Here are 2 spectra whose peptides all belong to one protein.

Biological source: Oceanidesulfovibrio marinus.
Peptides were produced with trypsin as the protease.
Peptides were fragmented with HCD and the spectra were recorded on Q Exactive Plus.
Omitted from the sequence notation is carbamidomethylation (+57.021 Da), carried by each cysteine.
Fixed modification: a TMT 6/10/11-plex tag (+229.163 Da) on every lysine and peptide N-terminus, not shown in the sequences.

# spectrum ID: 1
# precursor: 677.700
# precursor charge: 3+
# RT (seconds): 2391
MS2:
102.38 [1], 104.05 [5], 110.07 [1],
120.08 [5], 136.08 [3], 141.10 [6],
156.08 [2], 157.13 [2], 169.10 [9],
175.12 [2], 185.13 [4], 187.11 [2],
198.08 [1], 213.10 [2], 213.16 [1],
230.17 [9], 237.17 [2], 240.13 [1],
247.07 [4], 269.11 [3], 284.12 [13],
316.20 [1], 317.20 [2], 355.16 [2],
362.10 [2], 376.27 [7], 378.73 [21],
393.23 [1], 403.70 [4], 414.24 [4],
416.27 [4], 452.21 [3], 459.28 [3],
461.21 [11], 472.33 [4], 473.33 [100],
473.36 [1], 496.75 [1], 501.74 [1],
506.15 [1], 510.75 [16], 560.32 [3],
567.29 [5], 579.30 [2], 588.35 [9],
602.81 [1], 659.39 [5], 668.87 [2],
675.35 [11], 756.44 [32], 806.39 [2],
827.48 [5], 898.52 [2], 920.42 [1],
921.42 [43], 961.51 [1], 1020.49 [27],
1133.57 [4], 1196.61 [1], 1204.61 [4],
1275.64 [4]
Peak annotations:
* 376.27 = y1 +K
* 473.33 = y2 +P
* 237.17 = y2^2
* 588.35 = y3 +D
* 659.39 = y4 +A
* 756.44 = y5 +P
* 378.73 = y5^2
* 827.48 = y6 +A
* 414.24 = y6^2
* 898.52 = y7 +A
* 317.20 = b1 +S
* 416.27 = b2 +V
* 560.32 = b4 +GS
* 675.35 = b5 +D
* 806.39 = b6 +M
* 921.42 = b7 +D
* 1020.49 = b8 +V
* 1133.57 = b9 +L
* 1204.61 = b10 +A
* 1275.64 = b11 +A
* 141.10 = AP-28 internal
* 157.13 = LA-28 internal
* 169.10 = AP internal
* 185.13 = LA internal
* 213.16 = VL internal
* 240.13 = AAP internal
* 247.07 = DM internal
* 284.12 = PAD internal
* 355.16 = APAD internal
* 362.10 = DMD internal
* 104.05 = imm. M
* 230.17 = tag ion
ID: SVGSDMDVLAAPADPK - 99%

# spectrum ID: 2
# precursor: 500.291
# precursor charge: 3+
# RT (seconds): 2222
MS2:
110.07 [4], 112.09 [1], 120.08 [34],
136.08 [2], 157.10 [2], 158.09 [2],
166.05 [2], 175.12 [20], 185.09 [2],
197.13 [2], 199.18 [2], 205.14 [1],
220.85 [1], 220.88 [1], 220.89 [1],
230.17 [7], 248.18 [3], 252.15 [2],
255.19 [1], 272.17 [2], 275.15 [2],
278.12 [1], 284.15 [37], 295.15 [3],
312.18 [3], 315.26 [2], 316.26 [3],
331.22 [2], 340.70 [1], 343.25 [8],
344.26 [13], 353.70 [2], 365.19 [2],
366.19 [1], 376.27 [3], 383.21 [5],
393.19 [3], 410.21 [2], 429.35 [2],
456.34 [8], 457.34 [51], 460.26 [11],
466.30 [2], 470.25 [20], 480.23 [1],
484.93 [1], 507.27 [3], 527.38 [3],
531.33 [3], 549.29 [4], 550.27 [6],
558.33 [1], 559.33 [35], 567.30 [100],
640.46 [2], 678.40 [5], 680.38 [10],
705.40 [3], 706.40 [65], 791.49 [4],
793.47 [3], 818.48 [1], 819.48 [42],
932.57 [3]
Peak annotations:
* 175.12 = y1 +R
* 312.18 = y2 +H
* 383.21 = y3 +A
* 470.25 = y4 +S
* 567.30 = y5 +P
* 284.15 = y5^2
* 680.38 = y6 +L
* 340.70 = y6^2
* 793.47 = y7 +L
* 331.22 = b1 +T
* 460.26 = b2 +E
* 559.33 = b3 +V
* 706.40 = b4 +F
* 819.48 = b5 +L
* 932.57 = b6 +L
* 158.09 = y1-17
* 295.15 = y2-17
* 366.19 = y3-17
* 549.29 = y5-18
* 550.27 = y5-17
* 275.15 = y5-18^2
* 531.33 = a3
* 678.40 = a4
* 791.49 = a5
* 157.10 = PS-28 internal
* 185.09 = PS internal
* 393.19 = PSAH internal
* 110.07 = imm. H
* 112.09 = imm. R-17
* 120.08 = imm. F
* 230.17 = tag ion
ID: TEVFLLPSAHR - 99%

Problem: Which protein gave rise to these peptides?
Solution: Formate dehydrogenase-N subunit alpha (fdnG, A0ABX6NIA5).

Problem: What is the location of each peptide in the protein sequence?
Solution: TEVFLLPSAHR (599-609), SVGSDMDVLAAPADPK (861-876).

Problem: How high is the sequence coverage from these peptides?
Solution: The peptides include 27 of the 1012 residues of the protein (3%).